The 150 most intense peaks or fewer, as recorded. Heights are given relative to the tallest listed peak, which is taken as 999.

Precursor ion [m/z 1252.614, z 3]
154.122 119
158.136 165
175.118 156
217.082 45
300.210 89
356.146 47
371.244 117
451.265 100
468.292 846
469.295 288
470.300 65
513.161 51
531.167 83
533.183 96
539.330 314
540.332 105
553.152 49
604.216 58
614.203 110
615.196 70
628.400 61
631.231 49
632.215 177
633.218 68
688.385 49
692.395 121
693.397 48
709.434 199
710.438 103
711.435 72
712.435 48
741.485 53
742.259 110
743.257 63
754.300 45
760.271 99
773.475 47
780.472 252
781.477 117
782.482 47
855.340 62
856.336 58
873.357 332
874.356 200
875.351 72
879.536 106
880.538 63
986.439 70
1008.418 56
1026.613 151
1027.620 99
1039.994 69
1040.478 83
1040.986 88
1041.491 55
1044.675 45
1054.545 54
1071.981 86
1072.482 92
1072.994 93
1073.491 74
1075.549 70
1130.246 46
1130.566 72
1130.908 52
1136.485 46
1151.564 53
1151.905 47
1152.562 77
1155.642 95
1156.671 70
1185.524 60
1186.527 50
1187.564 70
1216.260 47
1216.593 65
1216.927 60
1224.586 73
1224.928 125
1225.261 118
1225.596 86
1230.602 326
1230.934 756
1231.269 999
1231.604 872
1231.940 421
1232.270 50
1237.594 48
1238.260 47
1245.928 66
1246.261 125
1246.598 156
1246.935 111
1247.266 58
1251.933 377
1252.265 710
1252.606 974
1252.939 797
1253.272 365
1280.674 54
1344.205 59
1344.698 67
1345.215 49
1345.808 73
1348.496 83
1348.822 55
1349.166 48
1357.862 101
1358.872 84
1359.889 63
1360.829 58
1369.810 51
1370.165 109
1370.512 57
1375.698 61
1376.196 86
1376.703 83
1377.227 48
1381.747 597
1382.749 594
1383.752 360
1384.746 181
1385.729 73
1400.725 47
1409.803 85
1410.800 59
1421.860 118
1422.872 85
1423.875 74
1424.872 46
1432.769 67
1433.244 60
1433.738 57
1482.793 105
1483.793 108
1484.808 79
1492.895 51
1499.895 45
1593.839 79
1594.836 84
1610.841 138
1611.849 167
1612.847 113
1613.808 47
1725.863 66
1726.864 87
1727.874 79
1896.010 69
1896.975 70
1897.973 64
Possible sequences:
1) [+42.0106]-MSGDNDTQLIQAKMATLGLDQTPEEFVAGLAPPVR, high
PTMs: acetylation on the N-terminus
Molecular formula: C162H263N43O55S2
Theoretical neutral mass: 3754.8546 Da
Share of listed intensity explained: 31%
Bonds covered: 14 of 34
Taxon: Chlamydomonas reinhardtii
Residues whose order the peaks leave open: M1-L17, G18-L19, P23-E24, G29-L30, P33-V34
Fragment assignments: y4 at 468.292, y13 at 1381.747, y13 isotope at 1382.749, y13 2nd isotope at 1383.752, y5 at 539.330, y4 isotope at 469.295, y8 at 780.472, y7 at 709.434, y13 3rd isotope at 1384.746, y15 isotope at 1611.849, y1 at 175.118, y10 at 1026.613, y15 at 1610.841, y7-NH3 at 692.395, y3 at 371.244, y8 isotope at 781.477, y15 2nd isotope at 1612.847, y14 isotope at 1483.793, y9 at 879.536, y5 isotope at 540.332, y14 at 1482.793, y7 isotope at 710.438, y4-NH3 at 451.265, y10 isotope at 1027.620, y11 at 1155.642, y16 isotope at 1726.864, y15-NH3 isotope at 1594.836, y15-NH3 at 1593.839, y14 2nd isotope at 1484.808, y16 2nd isotope at 1727.874, y7 2nd isotope at 711.435, y18 at 1896.010, y16 at 1725.863, y4 2nd isotope at 470.300, y9 isotope at 880.538, y7-NH3 isotope at 693.397, y7 3rd isotope at 712.435, y8 2nd isotope at 782.482, int(PEE) at 356.146

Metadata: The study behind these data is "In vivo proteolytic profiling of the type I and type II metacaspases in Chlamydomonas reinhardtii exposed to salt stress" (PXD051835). The sample originates from Chlamydomonas reinhardtii. The protein sample was treated with trypsin for digestion. Instrument = Q Exactive HF; fragmentation = HCD.